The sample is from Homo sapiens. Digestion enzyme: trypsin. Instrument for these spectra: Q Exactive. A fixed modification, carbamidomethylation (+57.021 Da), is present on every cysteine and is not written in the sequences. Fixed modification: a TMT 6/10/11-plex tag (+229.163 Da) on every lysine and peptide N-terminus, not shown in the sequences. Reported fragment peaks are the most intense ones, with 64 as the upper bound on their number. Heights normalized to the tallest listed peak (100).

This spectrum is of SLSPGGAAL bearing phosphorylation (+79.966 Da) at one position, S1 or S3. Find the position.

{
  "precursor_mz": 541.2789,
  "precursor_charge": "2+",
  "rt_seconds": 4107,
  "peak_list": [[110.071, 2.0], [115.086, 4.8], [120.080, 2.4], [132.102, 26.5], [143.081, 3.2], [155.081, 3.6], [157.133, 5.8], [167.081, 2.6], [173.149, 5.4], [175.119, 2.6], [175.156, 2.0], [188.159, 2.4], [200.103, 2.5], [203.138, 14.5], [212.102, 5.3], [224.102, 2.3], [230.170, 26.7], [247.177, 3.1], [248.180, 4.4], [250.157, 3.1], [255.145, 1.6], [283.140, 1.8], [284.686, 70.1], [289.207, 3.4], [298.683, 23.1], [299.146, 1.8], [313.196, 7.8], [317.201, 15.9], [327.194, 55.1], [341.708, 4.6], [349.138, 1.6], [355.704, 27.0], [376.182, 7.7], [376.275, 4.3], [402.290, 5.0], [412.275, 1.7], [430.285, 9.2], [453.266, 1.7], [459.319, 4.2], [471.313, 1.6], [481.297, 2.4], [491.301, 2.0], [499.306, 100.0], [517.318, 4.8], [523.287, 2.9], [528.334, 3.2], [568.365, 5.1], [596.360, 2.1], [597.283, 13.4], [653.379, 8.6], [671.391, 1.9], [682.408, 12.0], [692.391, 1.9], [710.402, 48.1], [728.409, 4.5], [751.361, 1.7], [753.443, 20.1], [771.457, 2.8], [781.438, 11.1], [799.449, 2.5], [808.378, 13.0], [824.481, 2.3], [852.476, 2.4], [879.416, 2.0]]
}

b1 at 317.201 and b2 at 430.285 can be explained by S3 but not by S1. The site of modification is S3; the peptide is SLS[Phospho]PGGAAL.

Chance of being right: 99%
Peak labels:
| m/z | ion |
|---|---|
| 115.086 | int AA-CO |
| 132.102 | y1 |
| 143.081 | int AA |
| 155.081 | int PG |
| 200.103 | int GAA |
| 203.138 | y2 |
| 212.102 | int PGG |
| 230.170 | cleaved tag |
| 283.140 | int PGGA |
| 289.207 | a1 |
| 317.201 | b1 |
| 402.290 | a2 |
| 412.275 | b2-H2O |
| 430.285 | b2 |
| 499.306 | b3-H3PO4 |
| 596.360 | b4-H3PO4 |
| 597.283 | b3 |
| 653.379 | b5-H3PO4 |
| 710.402 | b6-H3PO4 |
| 751.361 | b5 |
| 781.438 | b7-H3PO4 |
| 808.378 | b6 |
| 852.476 | b8-H3PO4 |
| 879.416 | b7 |